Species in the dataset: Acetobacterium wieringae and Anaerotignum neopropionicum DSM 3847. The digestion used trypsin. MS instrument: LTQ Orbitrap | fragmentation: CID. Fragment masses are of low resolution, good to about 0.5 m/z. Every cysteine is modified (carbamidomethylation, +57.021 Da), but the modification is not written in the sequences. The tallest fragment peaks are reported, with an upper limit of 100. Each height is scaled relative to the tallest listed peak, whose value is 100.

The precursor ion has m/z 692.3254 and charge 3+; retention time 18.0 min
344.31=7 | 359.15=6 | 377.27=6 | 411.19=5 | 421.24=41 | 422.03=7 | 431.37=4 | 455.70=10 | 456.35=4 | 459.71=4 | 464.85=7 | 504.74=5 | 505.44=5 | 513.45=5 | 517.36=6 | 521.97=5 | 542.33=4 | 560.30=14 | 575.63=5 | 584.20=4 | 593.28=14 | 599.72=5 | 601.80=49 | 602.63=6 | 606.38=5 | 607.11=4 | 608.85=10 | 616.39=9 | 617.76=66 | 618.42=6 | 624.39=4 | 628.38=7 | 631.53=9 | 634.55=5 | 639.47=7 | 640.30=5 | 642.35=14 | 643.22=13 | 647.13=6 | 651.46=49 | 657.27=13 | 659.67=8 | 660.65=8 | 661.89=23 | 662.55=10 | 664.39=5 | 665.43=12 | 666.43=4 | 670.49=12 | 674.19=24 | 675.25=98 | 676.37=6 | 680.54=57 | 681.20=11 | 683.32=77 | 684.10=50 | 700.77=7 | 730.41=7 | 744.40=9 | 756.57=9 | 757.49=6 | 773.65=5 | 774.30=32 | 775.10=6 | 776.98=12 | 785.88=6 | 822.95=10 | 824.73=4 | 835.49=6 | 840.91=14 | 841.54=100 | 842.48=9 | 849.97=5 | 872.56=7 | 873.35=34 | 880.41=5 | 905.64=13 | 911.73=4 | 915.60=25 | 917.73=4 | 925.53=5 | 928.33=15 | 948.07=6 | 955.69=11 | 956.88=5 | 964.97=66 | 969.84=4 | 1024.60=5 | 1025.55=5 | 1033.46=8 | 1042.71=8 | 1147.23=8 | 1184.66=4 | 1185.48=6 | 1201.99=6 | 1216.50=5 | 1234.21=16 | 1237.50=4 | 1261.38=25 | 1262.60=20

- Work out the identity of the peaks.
  616.39  y6
744.40  y8
841.54  y9
421.24  y9(2+)
928.33  y10
464.85  y10(2+)
1042.71  y11
601.80  y12(2+)
651.46  y13(2+)
700.77  y14(2+)
785.88  y16(2+)
849.97  y17(2+)
675.25  b6
774.30  b7
873.35  b8
1033.46  b9
617.76  b11(2+)
822.95  b16(2+)
915.60  b18(2+)
964.97  b19(2+)
455.70  y10-H2O(2+)
642.35  y13-H2O(2+)
776.98  y16-H2O(2+)
840.91  y17-H2O(2+)
905.64  y18-H2O(2+)
608.85  b11-H2O(2+)
657.27  b6-H2O or b12-H2O(2+)
676.37  b6 M+1
775.10  b7 M+1
842.48  y9 M+1

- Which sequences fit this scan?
  CSEQGIVVCNSPGANANAVK
Chance of being right: 99%

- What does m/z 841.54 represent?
  Ion y9 is the peak at m/z 841.54: the last 9 residues (PGANANAVK), charge 1+.

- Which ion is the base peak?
  The signal at m/z 841.54 corresponds to y9, namely the last 9 residues (PGANANAVK), charge 1+.

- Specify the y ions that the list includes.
  y6, y8, y9, y10, y11, y12, y13, y14, y16 and y17.

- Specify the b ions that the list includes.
  b6, b7, b8, b9, b11, b16, b18 and b19.